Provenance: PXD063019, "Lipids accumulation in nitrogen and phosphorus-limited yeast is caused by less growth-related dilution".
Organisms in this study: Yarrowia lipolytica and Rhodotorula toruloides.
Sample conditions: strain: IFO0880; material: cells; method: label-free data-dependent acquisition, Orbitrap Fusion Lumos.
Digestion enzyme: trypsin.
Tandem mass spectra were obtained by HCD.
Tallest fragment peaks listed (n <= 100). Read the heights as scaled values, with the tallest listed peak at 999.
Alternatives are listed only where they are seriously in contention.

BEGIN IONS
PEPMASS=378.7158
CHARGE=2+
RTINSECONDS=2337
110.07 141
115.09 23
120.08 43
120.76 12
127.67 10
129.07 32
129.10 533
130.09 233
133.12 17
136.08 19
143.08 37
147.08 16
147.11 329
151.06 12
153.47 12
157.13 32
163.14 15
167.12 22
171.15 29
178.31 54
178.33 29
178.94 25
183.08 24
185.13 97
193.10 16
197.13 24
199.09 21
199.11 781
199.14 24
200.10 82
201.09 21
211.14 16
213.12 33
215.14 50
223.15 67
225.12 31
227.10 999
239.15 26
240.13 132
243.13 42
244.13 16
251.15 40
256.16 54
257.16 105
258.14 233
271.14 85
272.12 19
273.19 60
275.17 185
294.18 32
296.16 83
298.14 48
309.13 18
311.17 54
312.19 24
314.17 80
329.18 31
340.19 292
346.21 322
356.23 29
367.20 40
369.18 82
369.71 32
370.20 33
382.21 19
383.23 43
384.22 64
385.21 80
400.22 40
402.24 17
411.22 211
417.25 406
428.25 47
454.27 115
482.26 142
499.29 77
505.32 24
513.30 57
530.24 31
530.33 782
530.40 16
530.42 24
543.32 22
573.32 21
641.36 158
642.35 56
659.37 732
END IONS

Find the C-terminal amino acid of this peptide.
That is lysine (K).

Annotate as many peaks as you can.
ion	m/z
y_1	147.11
y_2	275.17
y_3	346.21
y_4	417.25
y_5	530.33
y_6	659.37
b_2	227.10
b_3	340.19
b_4	411.22
b_5	482.26
y_1-H2O	129.10
y_1-NH3	130.09
y_2-H2O	257.16
y_2-NH3	258.14
y_3-NH3	329.18
y_4-NH3	400.22
y_6-H2O	641.36
y_6-NH3	642.35
a_2	199.11
a_3	312.19
a_4	383.23
a_5	454.27
prec-H2O²⁺	369.71
prec-NH3²⁺	370.20
internal AA-CO	115.09
internal AA	143.08
internal IA-CO	157.13
internal IA	185.13
internal AQ	200.10
internal EI-CO	215.14
internal EI-H2O	225.12
internal EI	243.13
internal IAA	256.16
internal AAQ	271.14
internal EIA-H2O	296.16
internal EIA	314.17
internal IAAQ	384.22
internal EIAA	385.21

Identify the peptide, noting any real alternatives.
PEIAAQK
ID confidence: 0.99
Could also be: none close

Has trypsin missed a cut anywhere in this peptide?
Zero missed sites.

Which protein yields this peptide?
Folylpolyglutamate synthase (AAT19DRAFT_14803, A0A2T0A8V6, Rhodotorula toruloides), residues 223 to 229 (other genes whose proteins hold it: 3).

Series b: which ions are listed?
b2, b3, b4 and b5.

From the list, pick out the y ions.
y1, y2, y3, y4, y5 and y6.